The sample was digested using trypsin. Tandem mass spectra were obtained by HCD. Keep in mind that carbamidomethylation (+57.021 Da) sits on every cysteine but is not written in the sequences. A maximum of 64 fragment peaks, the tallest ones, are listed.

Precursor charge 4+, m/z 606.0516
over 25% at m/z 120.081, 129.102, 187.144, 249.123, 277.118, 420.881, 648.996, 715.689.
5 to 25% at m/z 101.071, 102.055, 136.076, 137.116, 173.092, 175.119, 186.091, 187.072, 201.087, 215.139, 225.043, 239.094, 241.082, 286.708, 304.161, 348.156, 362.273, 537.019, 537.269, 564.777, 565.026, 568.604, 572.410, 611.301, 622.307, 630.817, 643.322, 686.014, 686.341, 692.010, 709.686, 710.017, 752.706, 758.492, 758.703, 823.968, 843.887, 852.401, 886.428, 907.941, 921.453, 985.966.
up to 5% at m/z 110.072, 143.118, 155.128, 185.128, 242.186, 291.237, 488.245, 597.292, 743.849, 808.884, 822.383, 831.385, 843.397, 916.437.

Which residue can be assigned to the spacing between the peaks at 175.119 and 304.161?
The gap amounts to 129.042; the matching residue is glutamate (E) at residue mass 129.043.

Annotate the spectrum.
175.119,y1 +R
304.161,y2 +E
488.245,y7++
630.817,y9++ +ER
420.881,y9+++
852.401,y13++
568.604,y13+++
611.301,y14+++ +K
648.996,y15+++ +L
692.010,y16+++ +E
715.689,y17+++ +A
537.019,y17++++
758.703,y18+++ +E
277.118,b2 +FE
348.156,b3 +A
622.307,y9-NH3++
743.849,y11-NH3++
843.397,y13-H2O++
843.887,y13-NH3++
907.941,y14-NH3++
921.453,b15-H2O++
249.123,a2
173.092,internal EA-CO
201.087,internal EA
242.186,internal LK
101.071,imm(Q)
102.055,imm(E)
120.081,imm(F)
537.269,y17++++ isotope

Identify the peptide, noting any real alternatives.
  FEAELKAEQDERKREEEER (prob. 0.99)